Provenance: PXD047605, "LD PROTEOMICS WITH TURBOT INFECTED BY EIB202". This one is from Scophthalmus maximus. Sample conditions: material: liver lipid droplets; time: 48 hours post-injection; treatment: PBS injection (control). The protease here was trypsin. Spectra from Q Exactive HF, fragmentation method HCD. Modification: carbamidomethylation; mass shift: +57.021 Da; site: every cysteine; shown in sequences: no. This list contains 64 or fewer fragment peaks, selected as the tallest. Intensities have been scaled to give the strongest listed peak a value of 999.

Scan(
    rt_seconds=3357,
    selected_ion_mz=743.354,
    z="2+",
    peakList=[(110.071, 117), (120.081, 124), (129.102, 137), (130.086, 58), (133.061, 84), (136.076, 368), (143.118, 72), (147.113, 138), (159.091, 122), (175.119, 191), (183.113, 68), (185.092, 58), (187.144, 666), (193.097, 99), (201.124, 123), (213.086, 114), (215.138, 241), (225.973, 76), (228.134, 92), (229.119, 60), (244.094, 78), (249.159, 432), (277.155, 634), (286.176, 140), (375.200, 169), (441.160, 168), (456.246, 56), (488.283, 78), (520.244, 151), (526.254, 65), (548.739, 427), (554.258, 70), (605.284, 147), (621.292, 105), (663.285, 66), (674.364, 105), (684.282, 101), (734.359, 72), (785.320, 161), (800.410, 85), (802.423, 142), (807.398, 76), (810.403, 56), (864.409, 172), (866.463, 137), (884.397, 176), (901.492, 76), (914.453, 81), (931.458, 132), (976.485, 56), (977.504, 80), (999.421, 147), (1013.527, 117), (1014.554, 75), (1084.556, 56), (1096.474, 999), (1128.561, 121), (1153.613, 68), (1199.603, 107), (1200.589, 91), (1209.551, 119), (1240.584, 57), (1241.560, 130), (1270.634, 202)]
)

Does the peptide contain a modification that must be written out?
No reportable modification.

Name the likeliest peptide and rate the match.
  YLLPDVTCDFSR	99%

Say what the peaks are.
120.081 [imm. F]; 136.076 [imm. Y]; 175.119 [y1]; 183.113 [VT-H2O internal]; 185.092 [PD-CO internal]; 201.124 [VT internal]; 213.086 [PD internal]; 249.159 [a2]; 277.155 [b2]; 548.739 [y9(2+)]; 605.284 [y10(2+)]; 684.282 [y5]; 734.359 [p-H2O(2+)]; 785.320 [y6]; 802.423 [b7]; 884.397 [y7]; 999.421 [y8]; 1096.474 [y9]; 1209.551 [y10]

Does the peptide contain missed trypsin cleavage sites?
No missed cleavages.

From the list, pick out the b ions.
b2 and b7.

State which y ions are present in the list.
y1, y5, y6, y7, y8, y9 and y10.

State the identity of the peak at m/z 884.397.
At m/z 884.397 the ion is y7, which denotes the last 7 residues (VTCDFSR), charge 1+.